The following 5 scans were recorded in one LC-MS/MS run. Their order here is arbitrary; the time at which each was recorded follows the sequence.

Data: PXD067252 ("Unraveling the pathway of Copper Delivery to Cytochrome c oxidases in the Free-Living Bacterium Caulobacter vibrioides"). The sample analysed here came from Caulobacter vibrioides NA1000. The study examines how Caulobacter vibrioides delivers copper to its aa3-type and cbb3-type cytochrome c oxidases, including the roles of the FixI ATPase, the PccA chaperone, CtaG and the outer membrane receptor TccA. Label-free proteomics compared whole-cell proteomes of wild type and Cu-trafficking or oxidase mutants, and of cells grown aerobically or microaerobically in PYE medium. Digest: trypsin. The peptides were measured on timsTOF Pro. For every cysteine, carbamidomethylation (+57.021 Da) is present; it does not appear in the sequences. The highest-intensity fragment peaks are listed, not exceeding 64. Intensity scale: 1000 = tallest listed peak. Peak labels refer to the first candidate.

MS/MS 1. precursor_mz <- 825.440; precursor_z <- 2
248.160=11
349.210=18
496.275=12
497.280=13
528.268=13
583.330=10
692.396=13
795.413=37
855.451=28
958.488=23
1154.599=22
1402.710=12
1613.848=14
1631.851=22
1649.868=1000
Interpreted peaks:
parent: 1649.868
b8: 795.413
y7: 855.451
b11: 1154.599
y3: 349.210
y6: 692.396
b10^2: 528.268
b13: 1402.710
y4: 496.275
y2: 248.160
b6: 583.330
Proposed peptide: AQVAGRPDYPVFTTK
Confidence: 99%
Recorded at 28.9 min

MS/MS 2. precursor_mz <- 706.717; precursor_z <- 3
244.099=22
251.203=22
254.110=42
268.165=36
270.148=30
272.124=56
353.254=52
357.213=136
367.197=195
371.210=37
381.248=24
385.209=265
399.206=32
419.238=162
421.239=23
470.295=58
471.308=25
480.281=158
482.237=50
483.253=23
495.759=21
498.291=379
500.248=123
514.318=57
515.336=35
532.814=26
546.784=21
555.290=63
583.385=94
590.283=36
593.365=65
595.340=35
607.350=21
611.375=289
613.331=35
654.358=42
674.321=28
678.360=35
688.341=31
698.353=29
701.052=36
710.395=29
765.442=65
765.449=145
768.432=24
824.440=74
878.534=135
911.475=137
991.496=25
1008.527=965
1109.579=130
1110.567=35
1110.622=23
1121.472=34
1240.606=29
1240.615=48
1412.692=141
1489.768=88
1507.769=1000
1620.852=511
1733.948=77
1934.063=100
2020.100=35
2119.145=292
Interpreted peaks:
y14: 1507.769
y9: 1008.527
y15: 1620.852
b5: 498.291
b6: 611.375
b4: 385.209
b4-H2O: 367.197
y3: 419.238
b5-H2O: 480.281
b8: 765.449
y8: 911.475
a4: 357.213
b9: 878.534
y10: 1109.579
y18: 1934.063
a6: 583.385
y14-H2O: 1489.768
y16: 1733.948
y7: 824.440
b6-H2O: 593.365
y10^2: 555.290
a5: 470.295
b3: 272.124
y11: 1240.615
b3-H2O: 254.110
int LPG: 268.165
parent-NH3^3: 701.052
int PGLM: 399.206
y5: 710.395
y9-NH3: 991.496
int ILPG: 381.248
b11: 1110.622
y9-H2O^2: 495.759
y10-NH3^2: 546.784
Proposed peptide: PSSLILPGLMTPSGGYKPFR
Confidence: 99%
Recorded at 42.9 min

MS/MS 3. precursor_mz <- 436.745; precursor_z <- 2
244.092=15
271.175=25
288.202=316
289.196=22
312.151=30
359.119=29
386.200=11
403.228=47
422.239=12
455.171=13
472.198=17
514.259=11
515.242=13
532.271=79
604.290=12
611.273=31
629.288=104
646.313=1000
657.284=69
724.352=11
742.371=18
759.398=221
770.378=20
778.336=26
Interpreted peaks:
y5: 646.313
y2: 288.202
y6: 759.398
y5-NH3: 629.288
y4: 532.271
y3: 403.228
int NED: 359.119
y2-NH3: 271.175
y6-NH3: 742.371
int NE: 244.092
y4-NH3: 515.242
y4-H2O: 514.259
y3-NH3: 386.200
Proposed peptide: LINEDIR
Confidence: 99%
Recorded at 31.6 min

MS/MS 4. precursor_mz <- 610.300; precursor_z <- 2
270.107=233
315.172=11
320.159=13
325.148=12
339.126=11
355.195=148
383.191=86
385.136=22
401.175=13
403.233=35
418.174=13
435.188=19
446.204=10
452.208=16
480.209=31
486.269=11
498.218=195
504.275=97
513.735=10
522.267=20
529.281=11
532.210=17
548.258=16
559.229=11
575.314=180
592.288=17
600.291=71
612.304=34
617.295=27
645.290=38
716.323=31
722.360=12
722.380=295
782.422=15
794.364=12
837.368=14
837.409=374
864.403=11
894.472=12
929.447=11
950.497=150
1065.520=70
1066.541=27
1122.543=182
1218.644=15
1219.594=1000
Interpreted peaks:
parent: 1219.594
y7: 837.409
y6: 722.380
b3: 270.107
b5: 498.218
y10: 1122.543
y5: 575.314
y8: 950.497
a4: 355.195
y4: 504.275
b4: 383.191
y9: 1065.520
b6: 645.290
y3: 403.233
b5-H2O: 480.209
b7: 716.323
a6: 617.295
int DFAT: 435.188
int FAT: 320.159
y4-H2O: 486.269
Proposed peptide: PGDIDFATLDR
Confidence: 99%
Recorded at 38.6 min

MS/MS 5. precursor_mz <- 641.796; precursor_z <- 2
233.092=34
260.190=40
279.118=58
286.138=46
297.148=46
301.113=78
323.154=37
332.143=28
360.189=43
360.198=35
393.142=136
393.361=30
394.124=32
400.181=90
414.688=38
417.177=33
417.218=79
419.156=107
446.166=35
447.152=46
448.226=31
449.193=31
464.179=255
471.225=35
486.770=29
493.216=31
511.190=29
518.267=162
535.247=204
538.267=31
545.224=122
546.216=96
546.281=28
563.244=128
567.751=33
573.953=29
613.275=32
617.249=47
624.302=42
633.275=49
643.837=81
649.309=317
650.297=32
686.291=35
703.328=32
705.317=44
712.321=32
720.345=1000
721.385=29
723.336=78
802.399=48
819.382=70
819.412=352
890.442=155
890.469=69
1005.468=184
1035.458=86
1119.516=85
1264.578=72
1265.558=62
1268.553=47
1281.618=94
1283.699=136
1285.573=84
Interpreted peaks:
y7: 720.345
y8: 819.412
y6: 649.309
b4: 464.179
a5: 535.247
y10: 1005.468
y5: 518.267
y9: 890.442
b3: 393.142
b5: 563.244
b5-NH3: 546.216
int NDAV: 400.181
y11: 1119.516
y4: 417.218
int NDA: 301.113
parent-NH3^2: 633.275
b6-NH3: 617.249
b4-NH3: 447.152
int DAV: 286.138
b4-H2O: 446.166
y3: 360.198
y7-NH3: 703.328
Proposed peptide: YNDAVAMTGGQR
Confidence: 99%
Recorded at 33.8 min